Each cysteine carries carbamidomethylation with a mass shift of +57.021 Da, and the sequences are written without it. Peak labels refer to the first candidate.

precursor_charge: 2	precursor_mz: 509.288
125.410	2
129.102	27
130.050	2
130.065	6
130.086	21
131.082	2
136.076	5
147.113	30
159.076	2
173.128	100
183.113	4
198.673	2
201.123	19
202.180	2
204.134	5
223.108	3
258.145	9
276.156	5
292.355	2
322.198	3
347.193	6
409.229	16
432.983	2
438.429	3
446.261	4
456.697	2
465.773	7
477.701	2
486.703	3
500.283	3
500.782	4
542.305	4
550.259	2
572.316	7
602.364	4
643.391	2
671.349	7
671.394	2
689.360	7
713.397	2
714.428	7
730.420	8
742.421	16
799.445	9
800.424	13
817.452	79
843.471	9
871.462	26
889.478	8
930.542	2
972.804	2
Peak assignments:
mz,ion
147.113,y1
276.156,y2
347.193,y3
446.261,y4
602.364,y5
730.420,y6
817.452,y7
409.229,y7(2+)
930.542,y8
465.773,y8(2+)
201.123,b2
572.316,b5
742.421,b7
871.462,b8
129.102,y1-H2O
130.086,y1-NH3
258.145,y2-H2O
713.397,y6-NH3
799.445,y7-H2O
800.424,y7-NH3
183.113,b2-H2O
173.128,a2
714.428,a7
843.471,a8
500.283,p-H2O(2+)
500.782,p-NH3(2+)
Call: SLSQRVAEK
Estimated confidence: 99%
Alternatives: -
PTMs: none; Theoretical neutral mass: 1016.5615 Da; Precursor neutral mass: 1016.561 Da; Order taken from the database: none

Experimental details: The biological material was derived from Trichoplusia ni. Sample details: strain: High Five cells; material: purified recombinant human UBR4/KCMF1/CALM1 complex with copurified insect proteins; extract: HisTrap affinity and size-exclusion purification. The protease here was trypsin. Fragmentation by HCD; spectra measured on Orbitrap Exploris 480.